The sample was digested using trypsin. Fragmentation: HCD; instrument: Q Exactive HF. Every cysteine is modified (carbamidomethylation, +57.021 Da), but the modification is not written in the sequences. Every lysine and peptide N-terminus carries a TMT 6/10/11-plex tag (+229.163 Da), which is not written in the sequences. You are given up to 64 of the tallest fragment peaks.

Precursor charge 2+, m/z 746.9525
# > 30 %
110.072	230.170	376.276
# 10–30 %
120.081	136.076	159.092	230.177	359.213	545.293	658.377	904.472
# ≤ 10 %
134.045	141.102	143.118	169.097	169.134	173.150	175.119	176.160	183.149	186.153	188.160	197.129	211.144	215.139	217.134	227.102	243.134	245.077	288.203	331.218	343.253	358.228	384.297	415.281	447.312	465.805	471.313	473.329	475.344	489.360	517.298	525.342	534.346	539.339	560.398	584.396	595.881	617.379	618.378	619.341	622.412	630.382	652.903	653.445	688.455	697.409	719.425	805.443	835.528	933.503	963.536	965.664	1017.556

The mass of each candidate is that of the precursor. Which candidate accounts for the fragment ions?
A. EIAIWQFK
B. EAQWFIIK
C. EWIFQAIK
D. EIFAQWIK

Answer C: EWIFQAIK. b and y ions with a match: 2 for A, 3 for B, 10 for C and 3 for D.

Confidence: 0.99
Assigned peaks:
mz,ion
376.276,y1
489.360,y2
560.398,y3
688.455,y4
835.528,y5
359.213,b1
545.293,b2
658.377,b3
805.443,b4
933.503,b5
331.218,a1
517.298,a2
630.382,a3
120.081,imm. F
159.092,imm. W
230.170,cleaved tag